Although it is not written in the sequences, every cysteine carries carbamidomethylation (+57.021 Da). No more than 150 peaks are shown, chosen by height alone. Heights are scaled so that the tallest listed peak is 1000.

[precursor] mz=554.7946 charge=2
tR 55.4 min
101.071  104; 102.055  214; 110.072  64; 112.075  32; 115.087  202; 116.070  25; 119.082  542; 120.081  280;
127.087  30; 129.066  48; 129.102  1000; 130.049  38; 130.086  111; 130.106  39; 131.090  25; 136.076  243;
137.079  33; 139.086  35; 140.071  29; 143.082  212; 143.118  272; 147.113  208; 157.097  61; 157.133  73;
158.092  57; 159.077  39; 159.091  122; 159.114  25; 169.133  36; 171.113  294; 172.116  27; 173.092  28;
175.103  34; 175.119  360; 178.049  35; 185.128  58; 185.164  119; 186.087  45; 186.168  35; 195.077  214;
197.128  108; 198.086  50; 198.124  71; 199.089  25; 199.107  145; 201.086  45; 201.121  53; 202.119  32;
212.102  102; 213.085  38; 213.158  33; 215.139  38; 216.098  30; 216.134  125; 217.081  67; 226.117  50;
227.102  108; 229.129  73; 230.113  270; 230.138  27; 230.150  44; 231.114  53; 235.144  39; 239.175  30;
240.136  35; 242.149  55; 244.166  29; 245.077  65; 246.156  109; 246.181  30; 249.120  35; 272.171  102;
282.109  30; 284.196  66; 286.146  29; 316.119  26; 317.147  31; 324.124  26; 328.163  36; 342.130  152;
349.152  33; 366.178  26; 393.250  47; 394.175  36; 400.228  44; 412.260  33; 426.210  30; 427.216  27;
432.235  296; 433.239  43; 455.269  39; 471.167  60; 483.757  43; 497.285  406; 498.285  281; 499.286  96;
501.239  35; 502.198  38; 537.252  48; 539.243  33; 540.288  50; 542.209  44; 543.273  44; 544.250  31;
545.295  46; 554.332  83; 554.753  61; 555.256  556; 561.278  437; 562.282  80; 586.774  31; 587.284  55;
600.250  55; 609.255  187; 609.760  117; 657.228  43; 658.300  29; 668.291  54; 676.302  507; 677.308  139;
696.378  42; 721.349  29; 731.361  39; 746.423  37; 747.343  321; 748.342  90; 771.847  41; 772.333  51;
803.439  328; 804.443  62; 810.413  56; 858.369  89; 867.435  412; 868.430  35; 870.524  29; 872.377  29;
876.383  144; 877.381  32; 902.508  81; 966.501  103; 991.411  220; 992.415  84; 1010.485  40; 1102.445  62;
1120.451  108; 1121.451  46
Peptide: AAVGNK(fo)M(ox)FVK [uncertain]
Fragment annotation:
115.087  a(2)
120.081  immonium F
129.102  y(1)-H2O
130.086  y(1)-NH3
130.106  y(1)-H2O M+1
131.090  y(1)-NH3 M+1
143.082  b(2)
147.113  y(1)
242.149  b(3)
246.181  y(2)
393.250  y(3)
483.757  y(8)++
540.288  y(4)
696.378  y(5)
746.423  y(6)-CH4SO
803.439  y(7)-CH4SO
804.443  y(7)-CH4SO M+1
810.413  y(6)
867.435  y(7)
868.430  y(7) M+1
902.508  y(8)-CH4SO
966.501  y(8)

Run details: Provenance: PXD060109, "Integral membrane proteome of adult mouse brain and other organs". The sample originates from Mus musculus. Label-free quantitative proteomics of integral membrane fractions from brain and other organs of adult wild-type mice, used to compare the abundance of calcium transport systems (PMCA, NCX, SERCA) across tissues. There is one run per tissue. Recorded for this sample: genotype: wild type; material: skeletal muscle; extract: integral membrane fraction (carbonate-extracted); time: adult. The digestion used trypsin.